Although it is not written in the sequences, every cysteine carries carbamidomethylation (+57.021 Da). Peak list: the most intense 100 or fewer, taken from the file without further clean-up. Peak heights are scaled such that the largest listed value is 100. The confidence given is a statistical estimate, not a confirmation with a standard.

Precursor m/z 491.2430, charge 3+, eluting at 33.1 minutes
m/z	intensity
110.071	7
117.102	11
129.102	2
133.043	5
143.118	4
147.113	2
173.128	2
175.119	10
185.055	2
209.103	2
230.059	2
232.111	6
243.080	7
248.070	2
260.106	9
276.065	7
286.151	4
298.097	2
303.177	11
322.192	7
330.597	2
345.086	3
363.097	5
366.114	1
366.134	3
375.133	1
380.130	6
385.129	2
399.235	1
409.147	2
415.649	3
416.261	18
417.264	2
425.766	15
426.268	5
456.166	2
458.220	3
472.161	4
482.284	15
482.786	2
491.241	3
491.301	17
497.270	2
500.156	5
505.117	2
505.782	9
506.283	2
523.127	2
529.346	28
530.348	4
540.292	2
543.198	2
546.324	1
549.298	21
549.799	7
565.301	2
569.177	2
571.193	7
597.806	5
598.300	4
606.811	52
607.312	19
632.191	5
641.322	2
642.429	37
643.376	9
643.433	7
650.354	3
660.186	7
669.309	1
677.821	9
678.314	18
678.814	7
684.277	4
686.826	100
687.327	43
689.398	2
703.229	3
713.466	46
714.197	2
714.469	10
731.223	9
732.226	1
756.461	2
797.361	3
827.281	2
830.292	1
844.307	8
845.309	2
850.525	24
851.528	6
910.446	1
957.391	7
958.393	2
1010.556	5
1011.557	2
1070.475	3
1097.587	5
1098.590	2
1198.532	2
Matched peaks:
H immonium 110.071
C(cam) immonium 133.043
y1 175.119
internal-HA 209.103
internal-SC-H2O 230.059
a2 232.111
internal-SC 248.070
b2 260.106
internal-CD 276.065
y2-NH3 286.151
internal-CH 298.097
y2 303.177
internal-CDS-H2O 345.086
internal-CDS 363.097
b3 375.133
b6++ 380.130
internal-SCH 385.129
y3-NH3 399.235
b7++ 415.649
y3 416.261
y3 iso1 417.264
y7++ 425.766
y7++ iso1 426.268
internal-SCHA 456.166
y11+++ 458.220
precursor+++ 491.241
y8-NH3++ 497.270
internal-DSCH 500.156
y8++ 505.782
y8++ iso1 506.283
internal-CDSC 523.127
y4 529.346
y4 iso1 530.348
y9-H2O++ 540.292
y9++ 549.298
y9++ iso1 549.799
y10-H2O++ 597.806
y10-NH3++ 598.300
y10++ 606.811
y10++ iso1 607.312
y5 642.429
y5 iso1 643.433
y11-H2O++ 677.821
y11-NH3++ 678.314
y11-NH3++ iso1 678.814
y11++ 686.826
y11++ iso1 687.327
y6 713.466
y6 iso1 714.469
b7 830.292
y7 850.525
y7 iso1 851.528
y8 1010.556
y8 iso1 1011.557
y9 1097.587
y9 iso1 1098.590
Sequence: VCDSCHALLIQR (prob. 99%)
Molecular formula: C60H102N20O19S2
Intensity explained: 78%
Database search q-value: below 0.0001
Protein's organism: Homo sapiens

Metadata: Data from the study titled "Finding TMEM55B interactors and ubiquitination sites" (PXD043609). The sample was taken from Homo sapiens. Conditions of this sample: strain: U2OS; material: cells; genotype: overexpression of TMEM55B-GFP; extract: GFP immunoprecipitation, gel bands. The proteins underwent trypsin digestion. Recorded with HCD fragmentation (instrument: Orbitrap Fusion Lumos).